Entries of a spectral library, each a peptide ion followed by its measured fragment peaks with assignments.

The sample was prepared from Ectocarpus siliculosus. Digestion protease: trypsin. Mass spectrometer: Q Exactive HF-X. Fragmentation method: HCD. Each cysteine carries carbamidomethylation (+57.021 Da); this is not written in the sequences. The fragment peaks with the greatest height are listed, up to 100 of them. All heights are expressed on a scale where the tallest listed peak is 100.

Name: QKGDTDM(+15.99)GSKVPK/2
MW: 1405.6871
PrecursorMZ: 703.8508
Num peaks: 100
129.103 18 y1-H2O
147.113 5 y1
157.108 2
174.135 32
175.120 3
215.758 4
226.156 11 y2-H2O
239.151 12 b2-H2O
240.134 9 b2-NH3
244.137 2
244.166 63 y2
343.235 4 y3
388.221 2
411.199 2 b4-H2O
412.183 5 b4-NH3
503.245 2
522.267 4
564.252 2
573.272 5 b11-H2O++
573.762 5 b11-NH3++
615.386 2 y6
628.257 2 b6-NH3
631.007 3
631.340 3
631.672 2
636.685 2
637.014 33
637.348 31
637.682 8
639.815 4 y12++
646.030 2
646.362 6
646.693 6
652.032 35
652.368 34
652.696 5
654.342 2
659.693 2
660.020 3
660.352 2
662.848 9
663.344 22
665.693 4
666.029 4
668.020 2
668.355 3
668.698 6
669.031 8
669.366 4
671.853 6 p-CH4SO++
674.028 40
674.363 47
674.699 15
675.044 5
677.363 3
677.707 2
678.025 2
680.711 3
681.047 3
683.050 8
683.373 25
683.708 21
684.045 7
684.388 4
685.836 2
686.351 8
686.830 3
689.048 92
689.245 3
689.381 100
689.594 2
689.716 27
690.060 3
692.728 2
694.061 2
694.847 25 p-H2O++
695.342 47 p-NH3++
698.065 7
698.395 18
698.723 11
699.058 4
762.413 3 y7
907.378 3
914.493 2 y9-CH4SO
932.491 3
978.493 3 y9
1046.459 2 b10-H2O
1047.439 4 b10-NH3
1063.520 2
1064.492 2
1081.517 3
1082.505 5
1086.536 4 y11-CH4SO
1099.523 2
1127.509 2
1128.499 4
1145.531 6 b11-H2O
1146.508 11 b11-NH3
1150.534 7 y11
1163.530 4 b11
Certainty: confident

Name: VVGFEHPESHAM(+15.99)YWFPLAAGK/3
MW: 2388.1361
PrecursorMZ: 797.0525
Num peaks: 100
171.149 79 a2
183.150 11
186.124 10 y2-H2O
199.144 31 b2
204.134 40 y2
211.144 10
233.129 26
254.161 11
256.165 22 b3
267.109 11
275.171 39 y3
282.181 16 PLA internal
346.209 29 y4
369.188 28
375.239 12
471.198 16 GFEH internal
516.257 26
533.290 13
546.263 11
556.346 79 y6
560.257 11
585.279 23
595.783 12 b11++
641.343 15
669.317 33
669.801 14
670.312 12
676.288 49
703.416 34 y7
704.429 13
731.010 20 y19+++
731.342 35 y19+++ iso1
735.872 19
736.841 11
743.376 10
748.367 12
750.838 15 b13++
761.378 29
764.029 15 y20+++
764.362 28 y20+++ iso1
777.398 18
785.408 25
789.372 44
792.410 12
803.391 10
829.419 15
829.886 15
843.881 14 b14++
858.943 24
860.908 41 y15++
861.416 51 y15++ iso1
889.491 26 y8
890.420 37
894.452 13
895.430 11 b8
909.456 36
910.265 14
913.061 27
913.264 34
913.464 28
913.665 17
916.466 10
917.413 26 b15++
918.414 100
929.451 21 y16++
929.672 14
929.902 15
932.457 44
932.676 33
932.875 39
933.078 29
933.272 12
973.494 23
980.483 10
993.962 11 y17++
1045.026 10
1051.061 11
1052.552 24 y9
1053.535 28
1054.012 19
1064.013 17 y19-CH4SO++
1064.509 27 y19-CH4SO++ iso1
1076.046 22
1076.301 20
1087.529 11
1088.049 10
1096.012 31 y19++
1096.511 47 y19++ iso1
1101.516 10 b10-H2O
1109.573 10
1113.574 10
1117.062 17
1117.314 16
1136.608 12
1137.570 14
1138.577 14
1140.825 12
1141.076 23
1141.329 31
1199.590 10 y10
Certainty: confident

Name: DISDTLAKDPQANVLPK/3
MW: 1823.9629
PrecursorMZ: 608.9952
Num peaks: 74
129.102 11 y1-H2O
130.087 1 y1-NH3
133.061 1
136.076 1
141.102 4
147.113 4 y1
156.102 5
183.113 4
184.097 1
187.144 2 TL-CO internal
200.140 4 AK internal
201.123 100 a2
203.067 3 SD internal
215.139 2 TL internal
217.082 2 DT internal
226.119 2 PQ internal
226.155 5 y2-H2O
229.118 16 b2
244.166 35 y2
285.157 1 ANV internal
286.103 4 SDT-H2O internal
297.156 1 PQA internal
302.286 2
304.114 8 SDT internal
312.155 2 DTL-H2O internal
315.167 3 AKD internal
316.151 2 b3
330.167 2 DTL internal
357.249 5 y3
371.192 1
399.187 3
417.197 3 ISDT internal
428.249 2 LAKD internal
433.758 3 y8++
456.318 1 y4
460.237 2
470.233 2
488.235 3
510.268 2 PQANV internal
529.298 2
532.224 2 b5
555.319 3 y10++
570.362 2 y5
571.275 2
590.836 5 y11++
606.330 1
620.813 2
623.352 3 PQANVL internal
625.293 2
641.401 4 y6
647.377 3 y12++
697.903 4 y13++
713.350 1
725.358 2
731.358 7
738.380 2
753.391 1
755.415 2 y14++
789.930 2 y15-H2O++
790.421 2 y15-NH3++
798.933 10 y15++
824.427 1
849.465 1
866.506 18 y8
937.504 2
959.463 2 b9
981.539 9 y9
1109.632 5 y10
1141.537 1
1180.678 4 y11
1181.665 2
1240.608 2
1336.673 1
1353.702 4
Certainty: confident

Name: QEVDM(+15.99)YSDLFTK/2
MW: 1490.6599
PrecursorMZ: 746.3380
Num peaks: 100
104.053 15 imm M
110.072 10
120.081 30 imm F
129.103 45 y1-H2O
130.087 14 y1-NH3
133.043 14
136.076 28 imm Y
143.118 11
147.113 34 y1
172.116 29
173.092 13
175.119 30
187.108 47
201.124 15
202.108 8
212.104 8
213.086 11
215.103 41
217.137 100
226.119 11
227.103 11
230.114 18 a2
240.098 12 b2-H2O
241.081 10 b2-NH3
242.114 9
242.150 9
244.166 9
245.132 19
248.160 26 y2
258.109 25 b2
258.145 10
260.123 8
263.070 10
275.172 15
298.140 32
316.151 24
355.156 9
369.179 24
387.190 9
395.230 14 y3
438.200 8
449.195 10
455.174 12 b4-NH3
456.207 12
474.222 8
488.272 12
501.267 69
508.317 13 y4
520.271 9
545.788 12
602.314 21
612.255 16
631.814 9
651.355 8
663.810 9
674.380 12
705.332 16
705.826 17
710.376 20 y6
712.322 11
720.352 10
728.324 8
737.331 27 p-H2O++
739.369 8
816.439 8
817.462 13
831.424 10
858.391 9
859.396 12
862.772 16
863.101 10
863.423 14
873.436 22 y7
884.431 12
886.457 8
887.955 10
891.781 35
892.110 36
892.445 30
899.423 15
903.482 23
904.482 31
913.119 18
913.448 26
913.774 19
914.105 10
929.804 8
960.440 16
1017.571 12
1020.466 9 y8
1071.497 13 y9-CH4SO
1089.488 12
1103.597 8
1104.598 24
1135.497 13 y9
1143.547 8
1175.644 8
1234.569 8 y10
1249.543 11
1276.683 9
Certainty: confident

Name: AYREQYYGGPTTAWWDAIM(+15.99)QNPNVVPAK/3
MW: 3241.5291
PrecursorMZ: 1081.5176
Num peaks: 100
244.166 7
245.128 15
246.128 7
246.182 9
263.103 12
302.254 6
311.171 9 PNV internal
315.202 100 y3
334.140 27
344.197 5
390.143 7 M(+15.99)QN internal
414.271 32 y4
447.223 9
518.260 17
533.258 12
648.309 6 b5
672.321 6
717.380 8
724.437 23 y7
811.371 12 b6
823.379 6
823.900 8
838.470 11 y8
845.469 7
859.420 6
866.443 11
915.966 6
918.424 6
919.429 7
928.461 5 y16++
928.937 6
934.437 6
966.503 16
966.971 6
973.462 5
974.428 15 b7
985.958 5
1001.451 6
1031.459 8 b8
1043.479 9
1060.489 6
1072.487 6
1073.500 7
1088.470 13 b9
1113.572 19 y10
1121.516 9
1122.033 11
1170.538 6
1171.553 7
1178.556 8
1179.054 13
1185.558 6
1202.626 6
1220.549 7
1226.641 8 y11
1244.061 9
1244.602 23
1245.070 13
1286.066 6
1286.605 6 b11
1287.606 7 b11 iso1
1294.601 16
1297.659 8
1298.689 14
1299.170 37
1300.152 15
1317.641 7
1319.591 5
1348.691 7
1351.139 10
1351.658 14
1352.120 10
1387.624 11 b12
1391.646 6
1404.682 20
1407.688 15
1412.701 9 y13
1414.682 8
1430.677 6
1458.660 26 b13
1462.688 5
1463.688 6
1515.689 6
1518.695 7
1533.723 21
1563.729 11
1598.782 9 y14
1616.734 7 a14
1631.811 6
1632.821 12
1644.732 18 b14
1646.787 25
1717.833 19
1830.813 6 b15
1831.825 9 b15 iso1
1918.868 7
1945.799 7
1946.810 11
2017.856 6
2129.960 8 b18
Certainty: confident

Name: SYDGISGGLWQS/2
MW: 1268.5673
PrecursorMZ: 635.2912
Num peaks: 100
101.072 22 imm Q
102.056 15
106.050 14 y1
110.072 14
112.051 6
116.983 6
120.081 57
123.117 52
129.102 41
130.065 37
130.087 10
136.063 9
136.076 45 imm Y
143.095 17
143.118 12
145.050 8
147.113 13
152.057 7
157.134 9
159.078 8
159.092 100 imm W
166.160 8
170.060 8
175.119 15
178.053 11
183.150 7
184.134 11
185.165 7
187.088 10
199.072 7
199.181 6
201.124 12
202.107 69
204.113 10
210.026 10
211.144 6
215.140 10
216.098 39 y2-H2O
216.122 10
217.082 26 y2-NH3
219.150 8
223.108 71 a2
227.138 7
228.098 8
229.120 9
233.130 7
233.164 7
234.109 24 y2
251.102 26 b2
258.146 11 GIS internal
284.186 20
284.684 22
285.183 26
298.119 13
302.261 8
308.659 8
315.140 28
319.106 7
319.165 9
325.723 7
355.162 8
366.131 10 b3
367.260 7
369.186 6
385.153 6
386.137 9
390.144 6
403.162 9 y3-NH3
420.190 10 y3
423.151 19 b4
426.272 8
447.253 27
473.248 7
483.233 6
485.284 19
501.243 13
508.241 15
518.212 7
526.323 7
536.230 7
567.363 7
598.875 24
616.891 16
619.255 6
629.307 8 y6-H2O
633.332 16
684.406 8
689.365 7
690.355 23
701.289 6
719.298 7 b8-H2O
737.312 8 b8
741.392 6
741.891 8
760.389 7
768.467 7
777.388 50
791.333 7
822.397 7
832.381 8 b9-H2O
Certainty: confident